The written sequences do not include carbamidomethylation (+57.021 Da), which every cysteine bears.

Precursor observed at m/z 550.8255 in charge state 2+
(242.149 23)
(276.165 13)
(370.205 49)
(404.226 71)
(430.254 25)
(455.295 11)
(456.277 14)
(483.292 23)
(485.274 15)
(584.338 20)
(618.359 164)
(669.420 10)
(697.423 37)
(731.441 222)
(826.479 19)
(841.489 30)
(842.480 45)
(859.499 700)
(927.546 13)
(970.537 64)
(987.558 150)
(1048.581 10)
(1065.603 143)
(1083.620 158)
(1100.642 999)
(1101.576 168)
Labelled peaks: 242.15 is b2, 276.17 is y2, 370.21 is b3, 404.23 is y3, 430.25 is y6²⁺, 455.30 is a4, 483.29 is b4, 485.27 is y7-H2O²⁺, 584.34 is internal QQLK[hydroxyisobutyryl], 618.36 is y4, 697.42 is b5, 731.44 is y5, 841.49 is y6-H2O, 842.48 is y6-NH3, 859.50 is y6, 970.54 is y7-NH3, 987.56 is y7, 1100.64 is precursor
Interpretation: LQQLK[hydroxyisobutyryl]QTR
Probability: 90%
Chemical formula: C47H85N15O15
Error: +1.4 ppm
Backbone bonds with an ion: 6 of 7
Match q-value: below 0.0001
Protein match: Threonine--tRNA ligase 1, cytoplasmic (Tars1, Q9D0R2)
Precursor neutral mass: 1099.636 Da
Order not fixed by the main ion series: T7-R8

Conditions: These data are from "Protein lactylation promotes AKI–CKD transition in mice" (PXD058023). The sample analysed here came from Mus musculus. Protease for the digest: trypsin. MS used: timsTOF Pro. Peaks come from MaxQuant's processed lists, in which most multiply charged fragments are given as 1+.